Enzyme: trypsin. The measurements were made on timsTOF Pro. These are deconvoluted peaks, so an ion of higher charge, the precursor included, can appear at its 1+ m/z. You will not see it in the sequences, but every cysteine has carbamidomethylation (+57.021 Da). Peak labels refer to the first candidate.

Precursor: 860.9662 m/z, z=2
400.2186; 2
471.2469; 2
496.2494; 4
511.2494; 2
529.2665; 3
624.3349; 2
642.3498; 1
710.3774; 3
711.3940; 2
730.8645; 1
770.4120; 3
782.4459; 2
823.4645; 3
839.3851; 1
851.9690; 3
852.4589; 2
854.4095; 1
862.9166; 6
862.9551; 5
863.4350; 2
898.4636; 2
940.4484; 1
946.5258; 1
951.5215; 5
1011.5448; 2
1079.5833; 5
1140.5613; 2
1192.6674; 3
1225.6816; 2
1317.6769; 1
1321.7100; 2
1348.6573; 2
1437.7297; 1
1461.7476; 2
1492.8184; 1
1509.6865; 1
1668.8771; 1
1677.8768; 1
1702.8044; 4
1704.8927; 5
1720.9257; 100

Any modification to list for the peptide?
Yes, the peptide is modified: hydroxyisobutyrylation on K10.

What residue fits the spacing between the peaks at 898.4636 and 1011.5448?
Taking the difference yields 113.0812, in agreement with leucine or isoleucine (L/I), residue mass 113.0841.

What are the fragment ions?
b4 at 400.2186; y4 at 496.2494; b5-H2O at 511.2494; b5 at 529.2665; b6-H2O at 624.3349; b6 at 642.3498; y5 at 710.3774; b7 at 770.4120; y6 at 823.4645; precursor-H2O++ at 851.9690; precursor-NH3++ at 852.4589; b8 at 898.4636; y7 at 951.5215; b9 at 1011.5448; y8 at 1079.5833; y9 at 1192.6674; b10 at 1225.6816; y10 at 1321.7100; precursor at 1720.9257

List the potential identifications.
TQGLELQQIK[+86.0368]TYGR (fairly high)

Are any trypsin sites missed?
Count: 0.

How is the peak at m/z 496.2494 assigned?
Ion: y4. m/z: 496.2494. Corresponds to the last 4 residues (TYGR), charge 1+.

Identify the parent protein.
PX domain-containing protein kinase-like protein (Pxk, Q8BX57), residues 257 to 270.